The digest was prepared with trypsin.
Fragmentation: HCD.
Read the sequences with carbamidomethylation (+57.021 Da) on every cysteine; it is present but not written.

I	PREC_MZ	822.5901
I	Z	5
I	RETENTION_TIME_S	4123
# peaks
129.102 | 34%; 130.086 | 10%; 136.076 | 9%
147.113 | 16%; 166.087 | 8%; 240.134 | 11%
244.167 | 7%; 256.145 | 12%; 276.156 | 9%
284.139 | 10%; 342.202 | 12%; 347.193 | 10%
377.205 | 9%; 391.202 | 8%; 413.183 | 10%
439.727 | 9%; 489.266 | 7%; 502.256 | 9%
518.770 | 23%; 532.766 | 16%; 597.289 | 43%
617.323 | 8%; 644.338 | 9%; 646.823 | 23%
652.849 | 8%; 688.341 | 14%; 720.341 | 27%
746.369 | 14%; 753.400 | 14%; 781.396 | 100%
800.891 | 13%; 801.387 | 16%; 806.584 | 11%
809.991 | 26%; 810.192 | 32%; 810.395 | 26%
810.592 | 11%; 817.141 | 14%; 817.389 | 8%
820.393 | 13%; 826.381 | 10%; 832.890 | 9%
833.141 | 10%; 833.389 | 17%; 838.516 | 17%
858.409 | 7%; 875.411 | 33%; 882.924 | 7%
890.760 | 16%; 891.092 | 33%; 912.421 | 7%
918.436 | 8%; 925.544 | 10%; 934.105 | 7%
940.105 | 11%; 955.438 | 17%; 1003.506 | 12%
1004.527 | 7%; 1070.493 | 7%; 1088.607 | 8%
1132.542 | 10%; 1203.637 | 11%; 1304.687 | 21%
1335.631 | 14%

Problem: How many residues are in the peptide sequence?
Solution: Peptide length = 34 residues.

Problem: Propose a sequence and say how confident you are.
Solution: GTISREHPWEVM[+15.9949]PDLYFYRDPEEIEKEEQAAAEK [high]

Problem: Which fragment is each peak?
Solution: y1-18 129.102; y1-17 130.086; imm(Y) 136.076; y1 147.113; a3 244.167; internal-PW-28 256.145; y2 276.156; internal-PW 284.139; y3 347.193; b7^2 391.202; internal-PWE 413.183; b8^2 439.727; y5 489.266; y9^2 502.256; b9^2 532.766; b10^2 597.289; y6 617.323; b6 644.338; b11^2 646.823; b12^2 720.341; y7 746.369; a7 753.400; b7 781.396; y14^2 800.891; y14^2 M+1 801.387; b14^2 826.381; y15^2 858.409; y8 875.411; b15^2 882.924; y22^3 890.760; y22^3 M+1 891.092; b22^3 912.421; b23^3 955.438; y9 1003.506; y10 1132.542; y22^2 1335.631

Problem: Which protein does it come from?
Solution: Small ribosomal subunit protein uS2B (RPSA2, A0A8I5KQE6), residues 187 to 220; it is shared, with other genes numbering 1.

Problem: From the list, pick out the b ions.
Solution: b6, b7, b8, b9, b10, b11, b12, b14, b15, b22 and b23.

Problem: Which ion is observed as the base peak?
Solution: You are looking at b7 at m/z 781.396, which corresponds to the first 7 residues (GTISREH), charge 1+.

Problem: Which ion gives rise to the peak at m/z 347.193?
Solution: m/z 347.193 is due to y3, that is, the last 3 residues (AEK), charge 1+.